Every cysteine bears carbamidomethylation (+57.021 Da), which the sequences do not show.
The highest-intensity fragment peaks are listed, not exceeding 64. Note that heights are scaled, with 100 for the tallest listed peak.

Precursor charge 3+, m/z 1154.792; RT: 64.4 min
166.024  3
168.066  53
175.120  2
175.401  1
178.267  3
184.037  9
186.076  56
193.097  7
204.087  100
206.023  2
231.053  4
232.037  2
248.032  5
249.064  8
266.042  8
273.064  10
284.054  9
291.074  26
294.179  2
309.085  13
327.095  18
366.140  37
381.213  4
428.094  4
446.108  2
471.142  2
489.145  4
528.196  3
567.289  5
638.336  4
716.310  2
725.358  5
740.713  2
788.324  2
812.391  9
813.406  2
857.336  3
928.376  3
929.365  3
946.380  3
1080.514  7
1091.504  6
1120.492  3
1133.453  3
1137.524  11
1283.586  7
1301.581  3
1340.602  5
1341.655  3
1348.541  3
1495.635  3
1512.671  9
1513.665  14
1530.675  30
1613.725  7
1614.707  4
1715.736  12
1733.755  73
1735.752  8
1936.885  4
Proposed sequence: ETYGPGNSSAWSFK plus an N-glycan near 1931 Da; its composition is open, taking the precursor as the M+1 isotope peak
Est. probability: 90%
Neutral mass: 3461.354 Da
Fragment assignments:
ox HexNAc-2H2O 168.066
ox HexNAc-H2O 186.076
ox HexNAc 204.087
y2 294.179
ox HexHexNAc 366.140
y3 381.213
ox Hex2HexNAc 528.196
y4 567.289
y5 638.336
y6 725.358
b8-H2O 788.324
y7 812.391
b10-H2O 946.380
y10 1080.514
y11-NH3 1120.492
b11-NH3 1133.453
y11 1137.524
y12-NH3 1283.586
Y0 1530.675
Y1 1733.755

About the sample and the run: The protein sample was treated with trypsin for digestion. Instrument used: Orbitrap Fusion Lumos.